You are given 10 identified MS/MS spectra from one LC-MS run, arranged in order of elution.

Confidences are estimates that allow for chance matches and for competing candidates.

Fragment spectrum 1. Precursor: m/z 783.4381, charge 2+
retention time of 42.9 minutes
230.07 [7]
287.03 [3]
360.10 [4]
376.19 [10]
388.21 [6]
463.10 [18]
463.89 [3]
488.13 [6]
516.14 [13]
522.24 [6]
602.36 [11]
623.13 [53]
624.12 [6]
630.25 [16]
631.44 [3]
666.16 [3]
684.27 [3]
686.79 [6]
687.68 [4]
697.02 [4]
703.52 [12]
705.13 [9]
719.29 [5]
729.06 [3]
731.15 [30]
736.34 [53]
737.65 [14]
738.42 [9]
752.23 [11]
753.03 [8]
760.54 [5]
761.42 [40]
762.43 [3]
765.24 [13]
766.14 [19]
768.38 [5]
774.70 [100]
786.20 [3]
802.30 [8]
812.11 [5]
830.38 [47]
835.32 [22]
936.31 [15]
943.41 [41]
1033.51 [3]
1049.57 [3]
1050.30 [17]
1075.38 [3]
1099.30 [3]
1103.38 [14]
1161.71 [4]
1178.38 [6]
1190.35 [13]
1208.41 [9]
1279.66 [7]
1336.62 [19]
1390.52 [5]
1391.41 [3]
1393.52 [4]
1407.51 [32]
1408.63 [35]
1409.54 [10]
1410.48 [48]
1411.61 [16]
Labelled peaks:
287.03 → b(1)
360.10 → a(2)
376.19 → y(1)
463.10 → y(2)
488.13 → a(3)
516.14 → b(3)
623.13 → y(3)
624.12 → y(3) isotope
630.25 → b(4)
631.44 → b(4) isotope
719.29 → y(4)-NH3
731.15 → b(5)
736.34 → y(4)
802.30 → a(6)
830.38 → b(6)
835.32 → y(5)
936.31 → y(6)
943.41 → b(7)
1033.51 → y(7)-NH3
1050.30 → y(7)
1075.38 → a(8)
1103.38 → b(8)
1178.38 → y(8)
1190.35 → b(9)
Putative peptide: [TMT6plex]-GTQNTVIC[Carbamidomethyl]SK[TMT6plex]
Confidence: 0.99

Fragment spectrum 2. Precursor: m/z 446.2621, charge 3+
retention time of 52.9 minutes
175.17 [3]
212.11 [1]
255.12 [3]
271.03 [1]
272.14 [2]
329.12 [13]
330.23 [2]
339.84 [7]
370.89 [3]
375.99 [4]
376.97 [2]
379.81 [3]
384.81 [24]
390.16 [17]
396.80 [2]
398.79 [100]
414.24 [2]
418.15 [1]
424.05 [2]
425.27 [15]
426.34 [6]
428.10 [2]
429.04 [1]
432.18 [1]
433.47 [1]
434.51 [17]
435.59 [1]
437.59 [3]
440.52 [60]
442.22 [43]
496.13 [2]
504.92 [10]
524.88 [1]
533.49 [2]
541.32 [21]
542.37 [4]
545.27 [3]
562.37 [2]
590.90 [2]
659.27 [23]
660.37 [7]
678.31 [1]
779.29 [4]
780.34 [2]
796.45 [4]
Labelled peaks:
175.17 → y(1)
255.12 → y(2)-NH3
329.12 → y(3)
339.84 → y(6)++
390.16 → b(5)-NH3++ or b(5)-H2O++
398.79 → b(5)++
414.24 → b(2)
425.27 → y(4)-NH3
440.52 → precursor-H2O+++
442.22 → y(4)
504.92 → b(7)++
533.49 → b(8)++
541.32 → y(5)
542.37 → y(5) isotope
545.27 → b(3)
659.27 → b(4)
660.37 → b(4) isotope
678.31 → y(6)
796.45 → b(5)
Putative peptide: [TMT6plex]-AIMNHVLGPR
Confidence: 0.99

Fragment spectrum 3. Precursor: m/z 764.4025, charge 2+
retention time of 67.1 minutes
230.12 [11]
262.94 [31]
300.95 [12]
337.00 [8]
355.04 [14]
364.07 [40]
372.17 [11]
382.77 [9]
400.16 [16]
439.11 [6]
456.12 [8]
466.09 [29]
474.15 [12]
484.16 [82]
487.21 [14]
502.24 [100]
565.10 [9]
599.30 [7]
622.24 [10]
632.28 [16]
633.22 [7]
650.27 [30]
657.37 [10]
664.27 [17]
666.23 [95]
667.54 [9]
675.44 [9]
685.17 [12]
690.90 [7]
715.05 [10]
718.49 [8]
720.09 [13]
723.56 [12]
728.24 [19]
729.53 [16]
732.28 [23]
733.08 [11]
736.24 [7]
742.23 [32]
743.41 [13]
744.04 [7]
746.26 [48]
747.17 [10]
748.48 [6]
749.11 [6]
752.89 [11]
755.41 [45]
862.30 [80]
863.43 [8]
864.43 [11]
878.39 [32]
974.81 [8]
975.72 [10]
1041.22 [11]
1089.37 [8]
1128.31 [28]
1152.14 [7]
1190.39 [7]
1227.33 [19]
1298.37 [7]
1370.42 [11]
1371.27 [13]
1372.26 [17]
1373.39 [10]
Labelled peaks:
300.95 → b(1)
372.17 → a(2)
400.16 → b(2)
439.11 → y(3)
487.21 → b(3)
622.24 → a(4)
632.28 → b(4)-H2O
650.27 → b(4)
666.23 → y(5)
755.41 → precursor-H2O++
862.30 → b(6)
863.43 → b(6) isotope
878.39 → y(7)
1089.37 → b(8)
1128.31 → y(9)
1190.39 → b(9)
Putative peptide: [TMT6plex]-AVSYPDNLTYR
Confidence: 0.99

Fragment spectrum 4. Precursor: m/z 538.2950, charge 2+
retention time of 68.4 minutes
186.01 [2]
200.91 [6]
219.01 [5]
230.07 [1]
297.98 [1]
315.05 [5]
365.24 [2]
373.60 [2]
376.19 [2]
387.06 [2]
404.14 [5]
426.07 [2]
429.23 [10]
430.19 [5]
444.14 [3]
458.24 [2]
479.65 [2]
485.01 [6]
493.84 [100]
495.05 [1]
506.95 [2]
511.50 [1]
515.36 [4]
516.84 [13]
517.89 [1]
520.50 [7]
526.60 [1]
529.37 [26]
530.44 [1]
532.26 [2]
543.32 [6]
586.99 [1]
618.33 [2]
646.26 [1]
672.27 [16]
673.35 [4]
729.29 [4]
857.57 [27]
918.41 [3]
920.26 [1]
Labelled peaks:
219.01 → y(2)
387.06 → y(4)-NH3
404.14 → y(4)
430.19 → b(2)
515.36 → a(3)
529.37 → precursor-H2O++
543.32 → b(3)
672.27 → b(4)
673.35 → b(4) isotope
729.29 → b(5)
857.57 → b(6)
Putative peptide: [TMT6plex]-SLLEGQEA
Confidence: 0.99

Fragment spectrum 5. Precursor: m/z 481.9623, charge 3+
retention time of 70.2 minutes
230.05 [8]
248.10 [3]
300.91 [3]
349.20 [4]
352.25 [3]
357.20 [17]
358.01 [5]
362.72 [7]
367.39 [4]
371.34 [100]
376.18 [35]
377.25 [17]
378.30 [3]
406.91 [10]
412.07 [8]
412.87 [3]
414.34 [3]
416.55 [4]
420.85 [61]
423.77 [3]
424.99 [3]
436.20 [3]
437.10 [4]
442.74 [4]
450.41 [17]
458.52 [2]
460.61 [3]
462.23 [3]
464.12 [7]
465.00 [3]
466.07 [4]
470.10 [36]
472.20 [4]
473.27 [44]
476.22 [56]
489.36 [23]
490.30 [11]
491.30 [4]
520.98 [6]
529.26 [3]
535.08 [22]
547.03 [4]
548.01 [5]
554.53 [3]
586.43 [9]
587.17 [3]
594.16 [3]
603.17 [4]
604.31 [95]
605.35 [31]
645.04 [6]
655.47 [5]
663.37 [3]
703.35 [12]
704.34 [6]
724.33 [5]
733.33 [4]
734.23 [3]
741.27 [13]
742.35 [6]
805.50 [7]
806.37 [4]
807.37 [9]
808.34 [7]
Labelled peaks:
352.25 → y(4)++
371.34 → b(4)++
376.18 → y(1)
420.85 → y(5)++ or b(5)++
462.23 → a(2)
476.22 → precursor-H2O+++
489.36 → y(2)
535.08 → b(7)++
586.43 → b(3)-H2O or y(3)-H2O
604.31 → y(3) or b(3)
703.35 → y(4)
704.34 → y(4) isotope
741.27 → b(4)
742.35 → b(4) isotope
Putative peptide: [TMT6plex]-IFNHVDIK[TMT6plex]
Confidence: 0.98

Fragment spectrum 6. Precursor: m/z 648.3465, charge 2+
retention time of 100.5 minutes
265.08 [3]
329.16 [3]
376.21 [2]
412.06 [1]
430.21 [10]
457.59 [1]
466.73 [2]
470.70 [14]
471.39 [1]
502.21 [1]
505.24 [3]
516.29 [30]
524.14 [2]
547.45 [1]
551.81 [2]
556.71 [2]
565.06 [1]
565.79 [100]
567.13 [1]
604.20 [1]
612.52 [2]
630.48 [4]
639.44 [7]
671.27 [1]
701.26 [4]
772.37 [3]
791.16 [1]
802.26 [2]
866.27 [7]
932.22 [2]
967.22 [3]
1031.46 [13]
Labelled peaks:
265.08 → y(2)
329.16 → b(1)
430.21 → b(2)
524.14 → y(4)
639.44 → precursor-H2O++
772.37 → b(6)
866.27 → y(8)
1031.46 → b(8)
Putative peptide: [TMT6plex]-VTPGSTC[Carbamidomethyl]VVF
Confidence: 0.99

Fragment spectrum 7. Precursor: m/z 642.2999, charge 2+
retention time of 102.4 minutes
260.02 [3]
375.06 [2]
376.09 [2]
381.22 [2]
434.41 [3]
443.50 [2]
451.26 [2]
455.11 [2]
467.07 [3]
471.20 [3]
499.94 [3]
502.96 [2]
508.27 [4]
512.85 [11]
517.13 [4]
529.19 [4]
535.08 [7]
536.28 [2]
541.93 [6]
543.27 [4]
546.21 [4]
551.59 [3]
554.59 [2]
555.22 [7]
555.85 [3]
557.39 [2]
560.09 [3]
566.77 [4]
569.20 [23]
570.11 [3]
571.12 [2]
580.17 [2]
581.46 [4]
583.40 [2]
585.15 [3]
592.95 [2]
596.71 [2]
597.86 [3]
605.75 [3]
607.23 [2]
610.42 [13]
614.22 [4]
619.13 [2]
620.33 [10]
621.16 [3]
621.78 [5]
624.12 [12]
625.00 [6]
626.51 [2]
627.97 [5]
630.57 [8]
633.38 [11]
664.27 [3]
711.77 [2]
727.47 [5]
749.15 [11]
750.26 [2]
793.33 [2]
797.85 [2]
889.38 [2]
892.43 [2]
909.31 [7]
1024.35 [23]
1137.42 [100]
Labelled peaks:
260.02 → y(2)
375.06 → y(3)
517.13 → y(4)-H2O
535.08 → y(4)
620.33 → b(3)
621.16 → b(3) isotope
633.38 → precursor-H2O++
664.27 → y(5)
749.15 → b(4)
750.26 → b(4) isotope
909.31 → b(5)
1024.35 → b(6)
1137.42 → b(7)
Putative peptide: [TMT6plex]-GFWEC[Carbamidomethyl]DIQ
Confidence: 0.99

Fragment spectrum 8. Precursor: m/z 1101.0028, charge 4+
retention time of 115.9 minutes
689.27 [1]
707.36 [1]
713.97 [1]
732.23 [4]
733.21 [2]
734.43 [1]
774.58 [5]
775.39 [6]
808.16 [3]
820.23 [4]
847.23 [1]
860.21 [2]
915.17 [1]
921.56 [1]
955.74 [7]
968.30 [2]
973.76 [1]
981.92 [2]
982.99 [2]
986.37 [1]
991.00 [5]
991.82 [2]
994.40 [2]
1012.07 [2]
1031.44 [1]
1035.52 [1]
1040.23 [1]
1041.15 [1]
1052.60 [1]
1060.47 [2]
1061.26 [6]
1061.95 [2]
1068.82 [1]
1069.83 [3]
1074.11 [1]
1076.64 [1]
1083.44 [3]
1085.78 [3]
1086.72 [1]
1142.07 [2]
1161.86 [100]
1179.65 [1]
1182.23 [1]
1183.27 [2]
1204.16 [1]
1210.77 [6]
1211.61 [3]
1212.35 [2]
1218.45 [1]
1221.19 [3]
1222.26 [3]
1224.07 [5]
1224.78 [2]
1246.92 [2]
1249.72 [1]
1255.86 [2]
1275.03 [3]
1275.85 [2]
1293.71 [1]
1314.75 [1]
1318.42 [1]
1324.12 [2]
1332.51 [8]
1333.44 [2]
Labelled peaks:
732.23 → b(6)
733.21 → b(6) isotope
1161.86 → y(21)++
1275.03 → y(24)++
1332.51 → y(25)++
Putative peptide: FDGLWIDMNEPSSFVNGAVPSGC[Carbamidomethyl]SDATLNHPPYMPHVEGR
Confidence: 0.90

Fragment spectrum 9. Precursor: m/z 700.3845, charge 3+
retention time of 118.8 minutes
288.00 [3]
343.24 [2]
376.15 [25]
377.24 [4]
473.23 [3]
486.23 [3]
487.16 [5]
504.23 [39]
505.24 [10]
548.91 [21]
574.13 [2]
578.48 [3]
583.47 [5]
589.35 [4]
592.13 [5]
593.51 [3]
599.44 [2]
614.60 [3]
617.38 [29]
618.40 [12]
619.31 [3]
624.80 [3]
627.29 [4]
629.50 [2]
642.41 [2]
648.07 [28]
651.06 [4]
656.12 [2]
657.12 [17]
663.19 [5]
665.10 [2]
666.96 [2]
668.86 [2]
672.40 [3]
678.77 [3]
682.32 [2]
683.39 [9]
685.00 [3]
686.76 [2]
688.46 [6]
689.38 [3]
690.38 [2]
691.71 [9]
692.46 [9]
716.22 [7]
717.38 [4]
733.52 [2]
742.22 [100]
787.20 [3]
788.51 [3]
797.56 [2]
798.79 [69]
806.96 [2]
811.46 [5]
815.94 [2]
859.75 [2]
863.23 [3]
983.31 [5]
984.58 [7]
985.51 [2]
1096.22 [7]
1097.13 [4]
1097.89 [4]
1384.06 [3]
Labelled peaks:
376.15 → y(1)
377.24 → y(1) isotope
486.23 → y(2)-H2O
487.16 → y(2)-NH3
504.23 → y(2)
505.24 → y(2) isotope
548.91 → b(8)++
617.38 → y(3)
618.40 → y(3) isotope
657.12 → b(10)++
683.39 → b(11)-H2O++
692.46 → b(11)++
742.22 → b(12)++
798.79 → b(13)++
811.46 → b(5)
983.31 → b(7)
Putative peptide: [TMT6plex]-YGDFVGDISEAVIQK[TMT6plex]
Confidence: 0.99

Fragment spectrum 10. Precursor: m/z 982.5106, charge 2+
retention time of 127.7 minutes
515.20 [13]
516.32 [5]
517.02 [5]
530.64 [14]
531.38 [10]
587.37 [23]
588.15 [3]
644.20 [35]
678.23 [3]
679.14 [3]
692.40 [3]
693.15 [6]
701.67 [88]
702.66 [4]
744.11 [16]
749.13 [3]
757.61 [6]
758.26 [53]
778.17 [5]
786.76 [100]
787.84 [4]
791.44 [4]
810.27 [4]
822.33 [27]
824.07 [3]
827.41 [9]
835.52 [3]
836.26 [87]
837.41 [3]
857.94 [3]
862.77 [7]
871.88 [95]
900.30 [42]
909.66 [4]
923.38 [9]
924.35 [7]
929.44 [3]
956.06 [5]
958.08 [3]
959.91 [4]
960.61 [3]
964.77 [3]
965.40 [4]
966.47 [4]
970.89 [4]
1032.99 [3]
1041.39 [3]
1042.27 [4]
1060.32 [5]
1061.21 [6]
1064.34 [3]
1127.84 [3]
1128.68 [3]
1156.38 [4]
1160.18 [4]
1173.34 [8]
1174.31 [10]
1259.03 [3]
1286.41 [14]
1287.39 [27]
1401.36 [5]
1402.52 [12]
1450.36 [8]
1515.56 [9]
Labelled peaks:
515.20 → b(3)
516.32 → b(3) isotope
587.37 → b(8)++
644.20 → y(12)++ or b(9)++
701.67 → b(10)++
758.26 → b(11)++
786.76 → b(12)++
836.26 → b(13)++
871.88 → b(14)++
900.30 → b(15)++
923.38 → b(6)
924.35 → b(6) isotope
1041.39 → y(10)
1042.27 → b(7)-H2O
1060.32 → b(7)
1156.38 → b(8)-NH3
1173.34 → b(8)
1286.41 → y(12) or b(9)
1401.36 → b(10)
Putative peptide: [TMT6plex]-VADYMNHLIDIGVAGF
Confidence: 0.99

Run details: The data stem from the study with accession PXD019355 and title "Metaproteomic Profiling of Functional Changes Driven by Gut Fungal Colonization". The sample was sourced from Mus musculus. Conditions of this sample: material: jejunal tissue. The peptides come from proteins digested with trypsin. The measurements used Orbitrap Fusion Lumos as the mass spectrometer and CID for fragmentation. Low-resolution MS/MS; allow 0.5 m/z on fragment masses.